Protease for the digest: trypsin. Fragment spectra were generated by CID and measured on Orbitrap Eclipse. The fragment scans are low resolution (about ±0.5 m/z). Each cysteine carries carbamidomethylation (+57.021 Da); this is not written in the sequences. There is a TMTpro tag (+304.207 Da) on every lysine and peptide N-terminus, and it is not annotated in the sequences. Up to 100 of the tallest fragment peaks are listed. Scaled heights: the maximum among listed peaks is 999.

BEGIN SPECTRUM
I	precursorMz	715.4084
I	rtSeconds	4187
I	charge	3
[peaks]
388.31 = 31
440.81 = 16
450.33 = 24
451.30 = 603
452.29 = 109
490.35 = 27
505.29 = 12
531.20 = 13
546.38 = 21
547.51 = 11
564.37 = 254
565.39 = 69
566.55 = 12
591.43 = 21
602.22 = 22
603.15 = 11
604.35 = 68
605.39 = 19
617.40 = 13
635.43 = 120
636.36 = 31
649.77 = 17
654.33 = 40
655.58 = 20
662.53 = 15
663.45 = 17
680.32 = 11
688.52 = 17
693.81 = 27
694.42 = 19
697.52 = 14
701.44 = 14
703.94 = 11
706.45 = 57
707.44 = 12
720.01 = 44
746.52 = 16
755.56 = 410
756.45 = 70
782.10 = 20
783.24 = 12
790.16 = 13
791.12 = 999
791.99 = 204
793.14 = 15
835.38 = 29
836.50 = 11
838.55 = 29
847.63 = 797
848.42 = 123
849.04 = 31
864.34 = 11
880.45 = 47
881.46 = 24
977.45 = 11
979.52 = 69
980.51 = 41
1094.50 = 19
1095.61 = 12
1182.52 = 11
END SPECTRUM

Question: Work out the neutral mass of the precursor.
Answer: That works out to 2143.203 Da: (m/z − 1.00728) × 3.

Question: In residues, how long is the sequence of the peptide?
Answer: It has 14 residues.

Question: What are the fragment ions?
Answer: y1 +K at 451.30, y2 +L at 564.37, y3 +A at 635.43, y4 +A at 706.45, y5 +E at 835.38, b3 +EAV at 604.35, b5 +LY at 880.45, b6 +V at 979.52, b8²⁺ +DS at 591.43, b10²⁺ +QE at 720.01, b11²⁺ +A at 755.56, b12²⁺ +A at 791.12, b13²⁺ +L at 847.63, y2-H2O at 546.38, b13-H2O²⁺ at 838.55, y1 iso1 at 452.29, y2 iso1 at 565.39, b3 iso1 at 605.39, y3 iso1 at 636.36, y4 iso1 at 707.44, y5 iso1 at 836.50, b5 iso1 at 881.46, b6 iso1 at 980.51

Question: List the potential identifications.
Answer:
- EAVLYVDSQEAALK, probability 0.99

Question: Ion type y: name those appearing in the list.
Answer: y1, y2, y3, y4 and y5.

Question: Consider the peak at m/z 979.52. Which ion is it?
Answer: The signal at m/z 979.52 is annotated b6: the first 6 residues (EAVLYV), charge 1+.

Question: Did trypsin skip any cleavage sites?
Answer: Missed cleavages: none.